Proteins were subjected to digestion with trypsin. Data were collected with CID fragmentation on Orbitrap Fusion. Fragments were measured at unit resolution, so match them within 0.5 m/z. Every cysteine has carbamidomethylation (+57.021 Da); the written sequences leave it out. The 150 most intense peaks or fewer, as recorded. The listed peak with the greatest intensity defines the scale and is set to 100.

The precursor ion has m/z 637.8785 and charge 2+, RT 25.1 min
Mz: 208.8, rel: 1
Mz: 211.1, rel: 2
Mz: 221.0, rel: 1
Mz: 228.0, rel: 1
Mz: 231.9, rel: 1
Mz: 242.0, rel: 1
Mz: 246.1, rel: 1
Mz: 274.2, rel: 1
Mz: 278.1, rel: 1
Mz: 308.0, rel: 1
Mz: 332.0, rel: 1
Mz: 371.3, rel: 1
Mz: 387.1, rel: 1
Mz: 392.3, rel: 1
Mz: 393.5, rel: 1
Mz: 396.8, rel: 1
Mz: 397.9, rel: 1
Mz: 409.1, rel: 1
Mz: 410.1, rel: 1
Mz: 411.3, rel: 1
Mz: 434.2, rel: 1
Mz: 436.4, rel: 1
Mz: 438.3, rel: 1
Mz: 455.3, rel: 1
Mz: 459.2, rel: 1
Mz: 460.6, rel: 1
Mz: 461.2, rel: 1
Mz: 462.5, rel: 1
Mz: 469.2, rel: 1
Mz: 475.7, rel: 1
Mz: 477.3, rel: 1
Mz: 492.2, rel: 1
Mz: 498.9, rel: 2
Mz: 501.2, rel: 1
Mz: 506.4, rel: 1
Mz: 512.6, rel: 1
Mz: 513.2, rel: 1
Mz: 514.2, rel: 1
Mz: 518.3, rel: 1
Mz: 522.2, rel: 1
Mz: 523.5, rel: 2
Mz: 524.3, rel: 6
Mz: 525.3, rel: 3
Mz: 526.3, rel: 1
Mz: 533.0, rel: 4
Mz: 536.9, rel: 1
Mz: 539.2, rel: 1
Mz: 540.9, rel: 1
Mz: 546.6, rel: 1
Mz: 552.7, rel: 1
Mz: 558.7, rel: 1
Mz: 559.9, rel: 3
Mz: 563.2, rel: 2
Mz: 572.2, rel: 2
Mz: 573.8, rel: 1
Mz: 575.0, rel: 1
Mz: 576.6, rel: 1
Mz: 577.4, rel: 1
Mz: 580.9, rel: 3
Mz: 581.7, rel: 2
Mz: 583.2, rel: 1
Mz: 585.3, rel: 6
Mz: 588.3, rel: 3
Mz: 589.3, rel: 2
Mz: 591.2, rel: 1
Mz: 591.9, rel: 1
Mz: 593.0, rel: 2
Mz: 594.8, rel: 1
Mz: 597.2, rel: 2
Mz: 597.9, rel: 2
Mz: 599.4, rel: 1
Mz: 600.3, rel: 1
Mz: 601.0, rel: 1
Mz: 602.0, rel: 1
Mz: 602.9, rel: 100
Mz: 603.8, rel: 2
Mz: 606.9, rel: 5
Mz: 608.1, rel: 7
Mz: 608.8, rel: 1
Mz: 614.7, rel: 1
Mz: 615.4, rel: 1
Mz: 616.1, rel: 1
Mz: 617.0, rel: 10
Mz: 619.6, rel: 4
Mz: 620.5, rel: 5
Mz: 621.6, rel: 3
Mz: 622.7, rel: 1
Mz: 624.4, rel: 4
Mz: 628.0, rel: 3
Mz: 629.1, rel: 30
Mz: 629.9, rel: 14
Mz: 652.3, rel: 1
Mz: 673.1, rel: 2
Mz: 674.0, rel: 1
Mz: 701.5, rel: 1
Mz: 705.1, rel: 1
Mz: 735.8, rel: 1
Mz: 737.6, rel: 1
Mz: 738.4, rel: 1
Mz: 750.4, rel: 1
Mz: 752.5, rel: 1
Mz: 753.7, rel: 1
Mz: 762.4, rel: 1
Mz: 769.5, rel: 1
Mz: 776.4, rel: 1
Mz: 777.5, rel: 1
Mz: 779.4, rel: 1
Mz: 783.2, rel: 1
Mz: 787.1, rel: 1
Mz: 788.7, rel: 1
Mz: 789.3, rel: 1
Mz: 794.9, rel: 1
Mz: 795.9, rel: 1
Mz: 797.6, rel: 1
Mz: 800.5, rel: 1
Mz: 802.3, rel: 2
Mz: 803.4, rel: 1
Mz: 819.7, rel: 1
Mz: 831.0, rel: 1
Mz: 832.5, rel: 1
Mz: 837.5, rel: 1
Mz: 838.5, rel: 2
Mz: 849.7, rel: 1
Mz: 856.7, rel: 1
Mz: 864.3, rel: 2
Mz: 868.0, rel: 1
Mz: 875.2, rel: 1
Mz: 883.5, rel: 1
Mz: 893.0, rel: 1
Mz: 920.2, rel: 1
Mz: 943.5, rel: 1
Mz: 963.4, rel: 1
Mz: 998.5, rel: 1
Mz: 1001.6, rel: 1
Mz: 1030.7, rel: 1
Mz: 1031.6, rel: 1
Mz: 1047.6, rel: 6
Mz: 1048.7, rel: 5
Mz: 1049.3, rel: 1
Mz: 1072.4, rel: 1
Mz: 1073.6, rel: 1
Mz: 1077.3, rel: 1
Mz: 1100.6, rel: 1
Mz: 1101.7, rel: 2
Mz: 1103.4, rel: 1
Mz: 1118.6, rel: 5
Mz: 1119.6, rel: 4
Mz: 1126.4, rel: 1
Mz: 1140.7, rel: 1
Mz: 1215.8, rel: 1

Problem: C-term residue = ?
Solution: Arginine, written R.

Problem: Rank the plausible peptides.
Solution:
#1 RAPLSVKNYAR (0.99)

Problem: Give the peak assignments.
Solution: 524.3 -> y9++, 525.3 -> b5, 526.3 -> b5 13C, 559.9 -> y10++, 624.4 -> b6, 629.1 -> precursor-H2O++, 838.5 -> a8, 1047.6 -> y9, 1101.7 -> y10-NH3, 1118.6 -> y10, 1119.6 -> y10 13C